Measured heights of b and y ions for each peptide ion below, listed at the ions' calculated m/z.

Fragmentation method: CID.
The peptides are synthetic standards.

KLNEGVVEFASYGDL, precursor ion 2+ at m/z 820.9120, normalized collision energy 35
242.186	1	b2
247.129	3	y2
304.150	9	y3
356.229	2	b3
435.240	1	b8²⁺
467.214	24	y4
485.272	4	b4
542.293	2	b5
544.293	2	b10²⁺
554.246	42	y5
587.809	3	b11²⁺
625.283	39	y6
641.362	83	b6
669.340	8	b12²⁺
697.851	9	b13²⁺
740.430	90	b7
755.365	59	b14²⁺
772.351	58	y7
869.473	85	b8
901.394	55	y8
1000.462	50	y9
1016.541	61	b9
1087.578	100	b10
1099.531	2	y10
1156.552	13	y11
1174.610	53	b11
1285.595	4	y12
1337.674	26	b12
1394.695	9	b13
1399.638	4	y13
1509.722	2	b14
1512.722	1	y14

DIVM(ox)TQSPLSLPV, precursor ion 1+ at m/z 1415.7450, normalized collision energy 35
475.222	1	b4
528.339	1	y5
576.270	1	b5
625.392	4	y6
704.328	1	b6
712.424	2	y7
791.360	3	b7
840.483	1	y8
888.413	1	b8
941.530	1	y9
1001.497	7	b9
1088.529	8	b10
1088.566	8	y10
1187.634	1	y11
1201.613	100	b11
1298.666	1	b12
1300.718	1	y12

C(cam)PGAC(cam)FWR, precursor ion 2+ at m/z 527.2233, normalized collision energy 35
175.119	12	y1
258.091	16	b2
315.112	20	b3
334.652	11	y4²⁺
361.198	31	y2
370.171	6	y5²⁺
386.149	35	b4
447.208	88	y7²⁺
508.267	53	y3
546.180	6	b5
668.297	97	y4
693.248	22	b6
739.334	29	y5
796.356	100	y6
879.328	10	b7
893.409	7	y7

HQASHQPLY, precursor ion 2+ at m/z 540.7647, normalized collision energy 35
182.081	1	y1
212.601	1	b4²⁺
266.125	6	b2
281.130	1	b5²⁺
295.165	4	y2
329.171	1	y5²⁺
337.162	1	b3
345.159	16	b6²⁺
372.687	1	y6²⁺
392.218	47	y3
393.686	15	b7²⁺
408.206	1	y7²⁺
424.194	3	b4
450.228	100	b8²⁺
472.235	2	y8²⁺
520.277	5	y4
561.253	9	b5
657.336	1	y5
689.311	71	b6
744.367	2	y6
786.364	1	b7
815.405	9	y7
899.448	1	b8
943.463	4	y8